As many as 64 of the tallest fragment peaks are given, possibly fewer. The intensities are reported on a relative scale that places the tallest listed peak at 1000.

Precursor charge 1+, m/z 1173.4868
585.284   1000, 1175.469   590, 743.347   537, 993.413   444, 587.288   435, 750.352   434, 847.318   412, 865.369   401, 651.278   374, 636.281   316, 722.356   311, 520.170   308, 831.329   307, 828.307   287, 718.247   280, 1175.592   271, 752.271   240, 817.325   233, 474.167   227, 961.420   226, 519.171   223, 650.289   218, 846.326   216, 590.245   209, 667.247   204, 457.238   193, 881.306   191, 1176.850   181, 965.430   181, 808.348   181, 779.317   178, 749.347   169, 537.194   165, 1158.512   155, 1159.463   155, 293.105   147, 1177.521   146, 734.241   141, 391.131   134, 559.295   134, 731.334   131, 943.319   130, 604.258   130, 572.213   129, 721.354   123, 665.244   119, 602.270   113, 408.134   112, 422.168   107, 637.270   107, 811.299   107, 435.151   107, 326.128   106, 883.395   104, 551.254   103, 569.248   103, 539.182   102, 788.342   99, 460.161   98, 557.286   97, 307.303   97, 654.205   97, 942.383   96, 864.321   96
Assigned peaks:
408.13,y3-H2O
557.29,a5
585.28,b5
718.25,y5
731.33,b6-NH3
828.31,y6-H2O
846.33,y6
942.38,y7-NH3
First choice: DVIQEYDEY, probability 90%
PTMs: none
Elemental formula: C52H72N10O21
Calculated mass: 1172.4873 Da
Share of listed intensity explained: 16%
Cleavages seen: 3 of 8
Protein: Trophinin (TRO, Q12816)
Location: 473-481
Taxon: Homo sapiens
Precursor neutral mass: 1172.480 Da

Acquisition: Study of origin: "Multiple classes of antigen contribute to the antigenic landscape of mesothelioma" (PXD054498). Source organism: Homo sapiens. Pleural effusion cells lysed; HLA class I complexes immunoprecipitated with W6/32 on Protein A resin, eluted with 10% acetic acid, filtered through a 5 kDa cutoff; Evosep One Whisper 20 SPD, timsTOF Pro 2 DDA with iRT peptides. Experimental condition: material: pleural effusion cells; clinical group: epithelioid malignant pleural mesothelioma; extract: HLA class I peptides (W6/32 immunoprecipitation). Enzyme field: none; sample not digested. The data come from Bruker Daltonics timsTOF series.